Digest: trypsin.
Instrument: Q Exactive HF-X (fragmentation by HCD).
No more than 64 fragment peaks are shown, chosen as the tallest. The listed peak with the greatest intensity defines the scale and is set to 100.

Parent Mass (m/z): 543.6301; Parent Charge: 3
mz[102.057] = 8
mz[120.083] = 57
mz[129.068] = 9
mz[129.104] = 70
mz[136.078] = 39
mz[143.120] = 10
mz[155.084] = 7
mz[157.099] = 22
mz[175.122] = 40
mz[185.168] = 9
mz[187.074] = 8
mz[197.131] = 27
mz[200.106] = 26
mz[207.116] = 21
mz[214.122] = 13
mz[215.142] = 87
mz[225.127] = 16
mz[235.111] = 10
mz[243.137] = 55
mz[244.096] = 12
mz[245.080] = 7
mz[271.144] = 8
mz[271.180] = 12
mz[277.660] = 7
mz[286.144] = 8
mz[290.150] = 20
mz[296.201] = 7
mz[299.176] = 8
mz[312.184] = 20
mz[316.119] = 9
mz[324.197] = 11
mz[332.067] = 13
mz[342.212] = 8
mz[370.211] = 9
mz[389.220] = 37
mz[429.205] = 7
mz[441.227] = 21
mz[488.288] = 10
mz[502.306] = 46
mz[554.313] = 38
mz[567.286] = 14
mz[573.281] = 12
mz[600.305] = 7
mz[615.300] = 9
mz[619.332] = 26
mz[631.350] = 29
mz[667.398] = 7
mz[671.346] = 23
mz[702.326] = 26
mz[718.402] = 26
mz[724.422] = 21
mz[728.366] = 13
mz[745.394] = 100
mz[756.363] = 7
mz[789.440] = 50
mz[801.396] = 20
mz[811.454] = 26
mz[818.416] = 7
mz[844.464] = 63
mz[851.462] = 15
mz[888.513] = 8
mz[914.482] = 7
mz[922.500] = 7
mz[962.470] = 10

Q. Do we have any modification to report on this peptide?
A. Modifications to report: none.

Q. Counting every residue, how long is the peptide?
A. 14 amino acid residues.

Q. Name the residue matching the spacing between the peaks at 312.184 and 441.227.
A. The separation is 129.043, consistent with glutamate (E) at residue mass 129.043.

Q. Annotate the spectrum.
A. y1 +R (175.122) | y2 +H (312.184) | y3 +E (441.227) | y4 +I (554.313) | y4 2+ (277.660) | y5 +I (667.398) | y6 +G (724.422) | y7 +S (811.454) | b5 (600.305) | b6 +A (671.346) | b7 +F (818.416) | b9 +SG (962.470) | b7-NH3 (801.396) | imm E (102.057) | imm F (120.083)

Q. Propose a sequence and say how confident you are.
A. {"KQLDDAFSGIIEHR": "90%"}
Looks chimeric with: AGAVAVMALER (2+), giving b2 (129.068) | b3 (200.106) | b4 (299.176) | b5 (370.211) | y4 (488.288) | y5 (619.332) | y6 (718.402) | y7 (789.440) | y8 (888.513)